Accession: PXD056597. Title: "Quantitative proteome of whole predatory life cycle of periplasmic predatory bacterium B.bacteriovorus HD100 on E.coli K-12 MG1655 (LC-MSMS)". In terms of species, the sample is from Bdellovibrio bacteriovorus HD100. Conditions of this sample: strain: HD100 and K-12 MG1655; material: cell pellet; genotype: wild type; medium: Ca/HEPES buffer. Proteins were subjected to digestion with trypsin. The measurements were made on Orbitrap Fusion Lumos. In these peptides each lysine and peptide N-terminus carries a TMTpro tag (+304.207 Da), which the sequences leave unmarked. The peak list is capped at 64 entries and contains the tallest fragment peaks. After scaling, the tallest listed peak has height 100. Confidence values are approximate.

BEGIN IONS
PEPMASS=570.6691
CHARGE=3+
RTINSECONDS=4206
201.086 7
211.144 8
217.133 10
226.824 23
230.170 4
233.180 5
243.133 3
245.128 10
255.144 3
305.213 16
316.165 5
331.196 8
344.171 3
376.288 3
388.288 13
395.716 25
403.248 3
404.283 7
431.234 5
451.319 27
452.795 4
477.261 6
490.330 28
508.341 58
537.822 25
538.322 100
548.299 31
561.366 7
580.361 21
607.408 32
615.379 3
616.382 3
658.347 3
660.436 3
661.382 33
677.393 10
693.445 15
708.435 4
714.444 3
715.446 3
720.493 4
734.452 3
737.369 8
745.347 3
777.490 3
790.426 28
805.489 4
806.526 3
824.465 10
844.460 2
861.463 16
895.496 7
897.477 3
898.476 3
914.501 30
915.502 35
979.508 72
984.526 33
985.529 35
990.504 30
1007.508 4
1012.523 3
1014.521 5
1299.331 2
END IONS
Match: GDALEAEIVGK
Match confidence: almost certain, 99%
Other contenders: -
Mods: only the fixed ones
Molecular formula: C63[13C]14H130N14[15N]4O24
Precursor error: -0.1 ppm
Intensity explained: 33%
Bond coverage: 9 of 10
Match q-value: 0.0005
Source protein: Fumarylacetoacetase-like C-terminal domain-containing protein (Bd1253, Q6MNK0)
Protein's organism: Bdellovibrio bacteriovorus
Measured neutral mass: 1708.985 Da
Order not shown by the fragments: G1-D2
Peak assignments: whole tag at 305.213; y1 at 451.319; b2 at 477.261; y2-H2O at 490.330; y2 at 508.341; b3 at 548.299; y3 at 607.408; b4 at 661.382; y4 at 720.493; b5 at 790.426; b6 at 861.463; b7 at 990.504